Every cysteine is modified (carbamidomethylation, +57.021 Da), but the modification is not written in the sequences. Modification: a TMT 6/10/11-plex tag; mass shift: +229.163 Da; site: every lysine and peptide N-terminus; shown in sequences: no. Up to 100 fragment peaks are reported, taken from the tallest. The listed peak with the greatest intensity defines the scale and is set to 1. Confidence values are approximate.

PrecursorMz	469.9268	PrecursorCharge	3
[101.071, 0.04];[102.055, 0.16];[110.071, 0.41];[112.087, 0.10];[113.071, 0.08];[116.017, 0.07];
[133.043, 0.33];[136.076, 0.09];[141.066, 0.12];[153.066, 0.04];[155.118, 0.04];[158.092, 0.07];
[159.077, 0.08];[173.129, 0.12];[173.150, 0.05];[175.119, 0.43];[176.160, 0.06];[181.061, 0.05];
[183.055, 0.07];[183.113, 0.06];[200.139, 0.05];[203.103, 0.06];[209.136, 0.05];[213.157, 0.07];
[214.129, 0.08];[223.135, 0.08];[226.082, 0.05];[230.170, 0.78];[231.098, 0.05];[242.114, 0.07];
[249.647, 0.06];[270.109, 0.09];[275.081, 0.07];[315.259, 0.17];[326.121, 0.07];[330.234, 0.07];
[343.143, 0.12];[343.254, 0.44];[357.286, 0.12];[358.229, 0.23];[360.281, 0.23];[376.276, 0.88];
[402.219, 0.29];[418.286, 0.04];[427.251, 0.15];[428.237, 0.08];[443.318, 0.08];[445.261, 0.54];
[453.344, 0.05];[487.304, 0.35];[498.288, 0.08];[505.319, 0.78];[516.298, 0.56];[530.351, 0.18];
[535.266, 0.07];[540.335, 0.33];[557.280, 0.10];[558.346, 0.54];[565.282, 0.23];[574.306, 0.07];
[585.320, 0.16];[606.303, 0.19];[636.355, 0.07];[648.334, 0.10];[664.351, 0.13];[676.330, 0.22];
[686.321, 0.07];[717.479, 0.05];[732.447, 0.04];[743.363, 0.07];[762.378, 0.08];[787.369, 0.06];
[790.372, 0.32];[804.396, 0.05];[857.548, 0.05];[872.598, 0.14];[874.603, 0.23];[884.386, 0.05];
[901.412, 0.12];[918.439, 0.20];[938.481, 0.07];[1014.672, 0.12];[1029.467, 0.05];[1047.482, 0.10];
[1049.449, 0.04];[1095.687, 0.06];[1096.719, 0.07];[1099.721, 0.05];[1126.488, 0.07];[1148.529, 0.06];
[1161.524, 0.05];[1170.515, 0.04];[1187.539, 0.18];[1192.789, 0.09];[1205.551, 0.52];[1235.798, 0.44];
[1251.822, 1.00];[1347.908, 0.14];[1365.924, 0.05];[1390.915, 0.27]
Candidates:
  QSACNLEK - 0.99
Modified residues: only the fixed ones | Molecular formula: C53[13C]8H104N14[15N]2O19S | Monoisotopic mass: 1406.7593 Da | Explained intensity: 35% | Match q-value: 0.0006 | Protein: Myosin-9 (MYH9, P35579) | Precursor neutral mass: 1406.759 Da | Order not fixed by the main ion series: none
Assignments: 101.071 Imm-Q; 102.055 Imm-E; 133.043 Imm-C(cam); 230.170 tag ion; 330.234 a1; 358.229 b1; 376.276 y1; 427.251 b2-18; 428.237 b2-17; 445.261 b2; 487.304 y2-18; 498.288 b3-18; 505.319 y2; 516.298 b3; 648.334 a4; 676.330 b4; 732.447 y4; 762.378 a5; 790.372 b5

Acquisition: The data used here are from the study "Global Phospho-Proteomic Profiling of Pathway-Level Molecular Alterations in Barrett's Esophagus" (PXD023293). Species of origin: Homo sapiens. Experimental condition: material: esophageal biopsy; multiplexed: Barrett's esophagus, paired adjacent normal and non-Barrett's control biopsies. Digest: trypsin. Spectrometer: Q Exactive HF-X. Multiply charged fragments may be listed at their singly charged m/z, since the data were charge-deconvoluted.